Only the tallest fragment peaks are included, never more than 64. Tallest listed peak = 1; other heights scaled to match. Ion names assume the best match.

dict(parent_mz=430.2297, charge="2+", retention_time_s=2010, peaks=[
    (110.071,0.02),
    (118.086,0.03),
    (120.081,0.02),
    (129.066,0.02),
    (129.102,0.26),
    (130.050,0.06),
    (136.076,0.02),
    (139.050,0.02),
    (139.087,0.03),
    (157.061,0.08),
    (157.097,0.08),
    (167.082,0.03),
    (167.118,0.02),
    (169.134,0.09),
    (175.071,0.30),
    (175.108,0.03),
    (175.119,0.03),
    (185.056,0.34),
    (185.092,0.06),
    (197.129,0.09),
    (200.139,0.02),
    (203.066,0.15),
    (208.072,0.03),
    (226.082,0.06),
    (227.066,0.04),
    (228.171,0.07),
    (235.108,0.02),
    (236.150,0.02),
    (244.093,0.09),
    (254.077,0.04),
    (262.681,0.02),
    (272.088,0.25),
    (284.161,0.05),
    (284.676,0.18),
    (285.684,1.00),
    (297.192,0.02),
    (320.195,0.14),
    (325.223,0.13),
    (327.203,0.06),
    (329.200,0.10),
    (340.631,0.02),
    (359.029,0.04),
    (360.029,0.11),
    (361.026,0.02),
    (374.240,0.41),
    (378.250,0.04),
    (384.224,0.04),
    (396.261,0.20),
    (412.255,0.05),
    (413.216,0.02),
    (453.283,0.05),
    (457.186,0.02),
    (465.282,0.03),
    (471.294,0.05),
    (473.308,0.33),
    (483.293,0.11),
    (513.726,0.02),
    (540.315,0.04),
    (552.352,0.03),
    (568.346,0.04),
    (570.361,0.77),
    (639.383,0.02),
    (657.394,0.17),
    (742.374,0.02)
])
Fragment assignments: 118.086 is y1; 175.108 is y2; 374.240 is y4; 473.308 is y5; 570.361 is y6; 285.684 is y6(2+); 657.394 is y7; 329.200 is y7(2+); 203.066 is b2; 742.374 is b8; 157.097 is y2-18; 639.383 is y7-18; 320.195 is y7-18(2+); 185.056 is b2-18; 272.088 is b3-18; 175.071 is a2; 129.066 is int. AG; 167.082 is int. SP-18; 169.134 is int. PV-28; 185.092 is int. SP; 197.129 is int. PV; 200.139 is int. KA; 228.171 is int. VK; 284.161 is int. SPV; 325.223 is int. PVK; 396.261 is int. PVKA; 412.255 is int. SPVK; 453.283 is int. PVKAG
Leading candidate: DSSPVKAGV
Probability correct: 99%
Modifications: none
Formula: C36H62N10O14
Calculated mass: 858.4447 Da
Error: +0.2 ppm
Neutral mass: 858.445 Da

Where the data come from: Sample source (organism): Homo sapiens. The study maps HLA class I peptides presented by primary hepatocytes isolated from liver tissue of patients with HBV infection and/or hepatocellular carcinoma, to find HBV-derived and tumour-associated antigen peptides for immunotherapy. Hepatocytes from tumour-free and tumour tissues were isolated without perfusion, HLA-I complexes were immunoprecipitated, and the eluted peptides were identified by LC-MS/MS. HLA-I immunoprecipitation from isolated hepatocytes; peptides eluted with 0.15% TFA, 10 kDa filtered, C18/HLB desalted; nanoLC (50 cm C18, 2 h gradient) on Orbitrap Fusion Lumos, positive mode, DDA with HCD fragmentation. Conditions of this sample: extract: HLA-I bound peptides (immunoprecipitation). No enzymatic digestion preceded the measurement of these peptides. The peptide ions were fragmented by HCD; the mass spectrometer was Orbitrap Fusion Lumos.